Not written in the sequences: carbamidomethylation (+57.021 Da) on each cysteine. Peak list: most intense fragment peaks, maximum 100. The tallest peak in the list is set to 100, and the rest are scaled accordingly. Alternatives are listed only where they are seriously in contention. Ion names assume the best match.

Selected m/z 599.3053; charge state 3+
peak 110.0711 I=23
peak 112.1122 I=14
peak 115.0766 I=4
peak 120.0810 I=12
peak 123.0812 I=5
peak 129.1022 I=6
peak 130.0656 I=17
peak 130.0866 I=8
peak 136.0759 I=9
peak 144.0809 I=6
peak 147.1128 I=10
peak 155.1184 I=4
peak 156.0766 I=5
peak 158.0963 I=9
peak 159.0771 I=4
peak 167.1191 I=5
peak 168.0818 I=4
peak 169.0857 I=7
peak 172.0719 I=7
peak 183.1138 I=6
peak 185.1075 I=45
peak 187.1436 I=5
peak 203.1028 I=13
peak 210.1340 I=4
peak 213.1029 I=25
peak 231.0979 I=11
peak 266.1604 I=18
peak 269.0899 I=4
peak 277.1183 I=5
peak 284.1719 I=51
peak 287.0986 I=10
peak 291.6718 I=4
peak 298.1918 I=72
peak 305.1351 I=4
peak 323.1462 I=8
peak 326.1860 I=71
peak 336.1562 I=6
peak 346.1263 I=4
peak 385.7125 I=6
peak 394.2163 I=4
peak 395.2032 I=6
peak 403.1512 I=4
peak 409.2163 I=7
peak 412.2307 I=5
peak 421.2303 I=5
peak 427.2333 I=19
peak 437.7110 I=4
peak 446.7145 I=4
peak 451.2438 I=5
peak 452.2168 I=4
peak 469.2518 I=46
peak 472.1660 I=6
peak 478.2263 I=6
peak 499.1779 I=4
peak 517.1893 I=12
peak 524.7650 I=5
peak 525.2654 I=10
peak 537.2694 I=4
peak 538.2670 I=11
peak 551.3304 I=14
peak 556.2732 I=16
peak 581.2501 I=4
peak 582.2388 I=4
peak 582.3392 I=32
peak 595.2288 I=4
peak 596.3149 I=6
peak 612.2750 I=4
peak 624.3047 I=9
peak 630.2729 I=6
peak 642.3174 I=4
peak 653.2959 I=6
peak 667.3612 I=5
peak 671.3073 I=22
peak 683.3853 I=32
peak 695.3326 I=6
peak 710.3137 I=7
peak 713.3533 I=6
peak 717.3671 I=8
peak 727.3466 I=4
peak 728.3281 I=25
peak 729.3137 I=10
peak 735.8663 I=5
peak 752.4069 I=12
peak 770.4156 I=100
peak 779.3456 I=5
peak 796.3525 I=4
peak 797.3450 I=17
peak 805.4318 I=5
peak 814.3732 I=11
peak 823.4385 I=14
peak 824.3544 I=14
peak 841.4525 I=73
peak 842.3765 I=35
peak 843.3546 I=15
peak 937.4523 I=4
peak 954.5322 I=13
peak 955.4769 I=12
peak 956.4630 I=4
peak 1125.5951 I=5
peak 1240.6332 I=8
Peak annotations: H immonium (110.0711), a1 (112.1122), y1-H2O (129.1022), y1-NH3 (130.0866), y1 (147.1128), AS internal (159.0771), GN internal (172.0719), TE-CO internal (203.1028), TE internal (231.0979), y2-H2O (266.1604), y2 (284.1719), DGN internal (287.0986), y5(2+) (291.6718), a2 (298.1918), GQH internal (323.1462), b2 (326.1860), TED internal (346.1263), y7(2+) (385.7125), y3-NH3 (395.2032), y3 (412.2307), y8(2+) (421.2303), b3 (427.2333), y4-H2O (451.2438), y4 (469.2518), b4-H2O (538.2670), b4 (556.2732), y5 (582.3392), b5-H2O (653.2959), b5 (671.3073), y6 (683.3853), b6-H2O (710.3137), y14-NH3(2+) (727.3466), b6 (728.3281), y14(2+) (735.8663), y7-H2O (752.4069), y7 (770.4156), a7 (814.3732), y8-H2O (823.4385), b7-H2O (824.3544), y8 (841.4525), b7 (842.3765), b8-H2O (937.4523), y9 (954.5322), y11 (1125.5951), y12 (1240.6332)
Putative IDs: {"(+26)-IWTEDGNLASTLGQHK": "highly likely"}
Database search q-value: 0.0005
Source protein: F-box-like/WD repeat-containing protein TBL1X (Tbl1x, Q9QXE7)
Protein's organism: Mus musculus
Neutral mass: 1794.894 Da

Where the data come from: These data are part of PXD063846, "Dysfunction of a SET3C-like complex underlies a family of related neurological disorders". The sample was prepared from Mus musculus. Proteins were cut into peptides with trypsin. Fragmentation technique: HCD.